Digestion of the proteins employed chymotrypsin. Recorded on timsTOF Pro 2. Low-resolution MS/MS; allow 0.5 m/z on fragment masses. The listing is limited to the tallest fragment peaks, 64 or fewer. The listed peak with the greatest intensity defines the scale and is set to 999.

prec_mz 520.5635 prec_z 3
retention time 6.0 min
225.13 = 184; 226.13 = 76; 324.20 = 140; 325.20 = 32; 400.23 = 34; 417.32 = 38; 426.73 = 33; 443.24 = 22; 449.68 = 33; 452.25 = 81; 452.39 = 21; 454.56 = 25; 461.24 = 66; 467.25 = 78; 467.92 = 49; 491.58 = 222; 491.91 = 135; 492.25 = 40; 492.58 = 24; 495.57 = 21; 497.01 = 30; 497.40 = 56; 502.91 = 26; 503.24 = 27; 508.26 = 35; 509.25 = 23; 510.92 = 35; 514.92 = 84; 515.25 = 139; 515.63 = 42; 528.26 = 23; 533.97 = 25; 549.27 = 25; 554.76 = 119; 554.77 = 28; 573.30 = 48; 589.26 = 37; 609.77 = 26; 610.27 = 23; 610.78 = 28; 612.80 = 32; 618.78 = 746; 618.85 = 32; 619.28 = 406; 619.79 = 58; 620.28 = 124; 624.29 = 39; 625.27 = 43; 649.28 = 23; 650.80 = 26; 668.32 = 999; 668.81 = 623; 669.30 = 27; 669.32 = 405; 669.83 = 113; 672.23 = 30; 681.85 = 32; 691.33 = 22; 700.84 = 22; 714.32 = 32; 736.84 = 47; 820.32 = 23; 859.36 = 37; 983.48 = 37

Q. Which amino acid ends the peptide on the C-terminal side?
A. Cysteine, symbol C.

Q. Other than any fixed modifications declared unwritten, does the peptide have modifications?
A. Yes. Modification list: carbamidomethylation on C13.

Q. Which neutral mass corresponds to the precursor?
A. M = (m/z − 1.00728) × 3 = 1558.669 Da.

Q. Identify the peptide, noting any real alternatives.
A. SHVQGDRMEGQRC[+57.0215]
Confidence: 99%

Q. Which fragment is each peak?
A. y11²⁺ (668.32); y10²⁺ (618.78); y12³⁺ (491.58); b2 (225.13); b3 (324.20); y9²⁺ (554.76); prec-H2O³⁺ (514.92); b4 (452.25); y12²⁺ (736.84); b6 (624.29); b10²⁺ (549.27); y5 (649.28)

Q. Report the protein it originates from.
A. Purkinje cell protein 2 homolog (PCP2, Q8IVA1), residues 31 to 43.

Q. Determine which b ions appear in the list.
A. b2, b3, b4, b6 and b10.

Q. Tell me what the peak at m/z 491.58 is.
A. For m/z 491.58, the assignment is y12³⁺: the last 12 residues (HVQGDRMEGQRC), charge 3+.

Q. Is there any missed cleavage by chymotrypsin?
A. Zero missed sites.